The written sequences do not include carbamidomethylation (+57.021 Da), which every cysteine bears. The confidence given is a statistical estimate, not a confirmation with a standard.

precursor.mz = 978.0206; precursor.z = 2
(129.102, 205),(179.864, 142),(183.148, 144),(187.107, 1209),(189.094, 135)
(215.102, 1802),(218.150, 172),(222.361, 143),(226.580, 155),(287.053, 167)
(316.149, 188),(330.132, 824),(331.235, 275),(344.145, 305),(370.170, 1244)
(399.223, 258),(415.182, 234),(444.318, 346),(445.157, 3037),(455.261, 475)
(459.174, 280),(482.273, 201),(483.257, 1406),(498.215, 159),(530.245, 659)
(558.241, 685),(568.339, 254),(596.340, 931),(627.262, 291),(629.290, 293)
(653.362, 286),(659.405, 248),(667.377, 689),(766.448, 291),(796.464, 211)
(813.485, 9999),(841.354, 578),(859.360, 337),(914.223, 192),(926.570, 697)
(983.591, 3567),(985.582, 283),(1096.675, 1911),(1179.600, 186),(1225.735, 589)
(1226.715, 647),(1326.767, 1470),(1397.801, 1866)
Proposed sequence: DVDDIATELGLPGSQILAK
ID confidence: very strong
Next best: none in contention
Mass error: +0.4 ppm | Explained intensity: 83% | Backbone bonds with an ion: 13 of 18 | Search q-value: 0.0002 | Source protein: RNA cytidine acetyltransferase (LOC113500035, A0A7E5W744) | Protein's organism: Trichoplusia ni | Measured neutral mass: 1954.027 Da | Residues whose order the peaks leave open: D1-V2, T7-E8, P12-G13, S14-Q15, A18-K19
Labelled peaks: 218.150 = y2 | 331.235 = y3 | 444.318 = y4 | 659.405 = y6 | 813.485 = y8 | 926.570 = y9 | 983.591 = y10 | 1096.675 = y11 | 1326.767 = y13 | 1397.801 = y14 | 215.102 = b2 | 330.132 = b3 | 445.157 = b4 | 558.241 = b5 | 129.102 = y1-H2O | 796.464 = y8-NH3 | 841.354 = b8-H2O | 187.107 = a2 | 530.245 = a5 | 344.145 = int(DDI) | 370.170 = int(PGSQ) | 415.182 = int(DDIA) | 483.257 = int(PGSQI) | 596.340 = int(PGSQIL)

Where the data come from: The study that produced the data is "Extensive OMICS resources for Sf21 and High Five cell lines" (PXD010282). Species in the dataset: Spodoptera frugiperda and Trichoplusia ni. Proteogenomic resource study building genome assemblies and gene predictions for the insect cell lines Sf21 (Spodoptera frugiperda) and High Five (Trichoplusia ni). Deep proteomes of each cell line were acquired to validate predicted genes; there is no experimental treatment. The sample: strain: High Five; material: cells; extract: tryptic peptides, high pH reversed-phase prefractionated; method: MaxQuant Andromeda peak list, HCD FTMS. Cleaved with trypsin. The software merged each recognised isotope cluster into one peak at charge 1.